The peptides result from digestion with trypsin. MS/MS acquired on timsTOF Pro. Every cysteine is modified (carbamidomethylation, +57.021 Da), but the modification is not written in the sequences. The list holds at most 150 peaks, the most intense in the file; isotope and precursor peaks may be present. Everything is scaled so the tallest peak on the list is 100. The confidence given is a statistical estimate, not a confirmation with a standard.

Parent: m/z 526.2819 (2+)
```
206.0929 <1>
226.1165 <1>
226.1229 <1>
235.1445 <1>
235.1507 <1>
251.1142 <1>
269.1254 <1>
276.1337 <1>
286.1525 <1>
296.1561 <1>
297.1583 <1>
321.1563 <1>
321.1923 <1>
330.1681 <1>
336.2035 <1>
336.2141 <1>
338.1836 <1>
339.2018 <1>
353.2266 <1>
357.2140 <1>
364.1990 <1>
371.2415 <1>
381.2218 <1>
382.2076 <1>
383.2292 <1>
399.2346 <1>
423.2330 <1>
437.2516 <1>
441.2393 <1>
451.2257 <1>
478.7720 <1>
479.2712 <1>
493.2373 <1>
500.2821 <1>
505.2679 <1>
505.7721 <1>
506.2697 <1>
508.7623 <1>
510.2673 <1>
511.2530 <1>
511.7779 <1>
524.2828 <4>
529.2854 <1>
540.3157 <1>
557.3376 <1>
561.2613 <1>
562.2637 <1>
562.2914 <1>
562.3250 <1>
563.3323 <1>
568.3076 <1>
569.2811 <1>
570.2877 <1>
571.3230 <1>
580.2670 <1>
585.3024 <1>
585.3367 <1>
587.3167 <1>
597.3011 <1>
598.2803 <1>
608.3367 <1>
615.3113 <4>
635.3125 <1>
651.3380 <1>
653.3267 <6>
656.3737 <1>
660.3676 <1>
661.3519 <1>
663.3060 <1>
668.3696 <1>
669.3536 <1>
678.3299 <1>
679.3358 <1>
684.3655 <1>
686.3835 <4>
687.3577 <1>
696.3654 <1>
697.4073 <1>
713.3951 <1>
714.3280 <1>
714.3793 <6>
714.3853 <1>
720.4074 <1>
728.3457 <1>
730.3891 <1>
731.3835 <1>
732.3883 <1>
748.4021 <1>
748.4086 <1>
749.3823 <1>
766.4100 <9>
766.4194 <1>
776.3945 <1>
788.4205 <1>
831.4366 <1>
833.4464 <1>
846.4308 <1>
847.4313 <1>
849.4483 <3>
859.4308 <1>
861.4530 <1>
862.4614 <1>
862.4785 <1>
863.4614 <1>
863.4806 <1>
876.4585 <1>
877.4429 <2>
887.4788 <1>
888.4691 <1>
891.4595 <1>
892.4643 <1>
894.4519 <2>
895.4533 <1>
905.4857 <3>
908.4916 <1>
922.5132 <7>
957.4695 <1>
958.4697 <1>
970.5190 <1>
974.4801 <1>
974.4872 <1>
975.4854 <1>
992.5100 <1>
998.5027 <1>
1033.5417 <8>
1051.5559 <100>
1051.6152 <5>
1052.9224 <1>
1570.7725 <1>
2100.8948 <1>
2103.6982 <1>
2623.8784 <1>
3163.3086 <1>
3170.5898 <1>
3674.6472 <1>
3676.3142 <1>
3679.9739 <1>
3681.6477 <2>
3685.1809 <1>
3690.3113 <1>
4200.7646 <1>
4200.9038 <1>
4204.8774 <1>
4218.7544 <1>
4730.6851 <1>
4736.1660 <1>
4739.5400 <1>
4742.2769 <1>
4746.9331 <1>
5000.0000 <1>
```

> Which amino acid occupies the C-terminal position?
It is arginine (R).

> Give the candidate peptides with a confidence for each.
ERLESVYR
Certainty: very strong, 99%

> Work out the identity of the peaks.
[(269.1254, "b2-NH3"), (286.1525, "b2"), (321.1563, "y2-NH3"), (330.1681, "LES internal"), (338.1836, "y2"), (371.2415, "a3"), (381.2218, "b3-H2O"), (382.2076, "b3-NH3"), (399.2346, "b3"), (437.2516, "y3"), (506.2697, "y4-H2O"), (510.2673, "b4-H2O"), (511.2530, "b4-NH3"), (524.2828, "y4"), (587.3167, "a5"), (597.3011, "b5-H2O"), (598.2803, "b5-NH3"), (615.3113, "b5"), (635.3125, "y5-H2O"), (653.3267, "y5"), (686.3835, "a6"), (696.3654, "b6-H2O"), (714.3793, "b6"), (748.4021, "y6-H2O"), (749.3823, "y6-NH3"), (766.4100, "y6"), (849.4483, "a7"), (859.4308, "b7-H2O"), (877.4429, "b7"), (905.4857, "y7-NH3"), (922.5132, "y7"), (1051.5559, "precursor")]

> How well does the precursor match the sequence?
With a calculated m/z of 526.2802, the error comes to +3.3 ppm.

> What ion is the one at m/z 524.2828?
The ion at m/z 524.2828 is y4, corresponding to the last 4 residues (SVYR), charge 1+.

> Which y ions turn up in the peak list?
y2, y3, y4, y5, y6 and y7.

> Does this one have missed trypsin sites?
The sequence shows 1: after R2.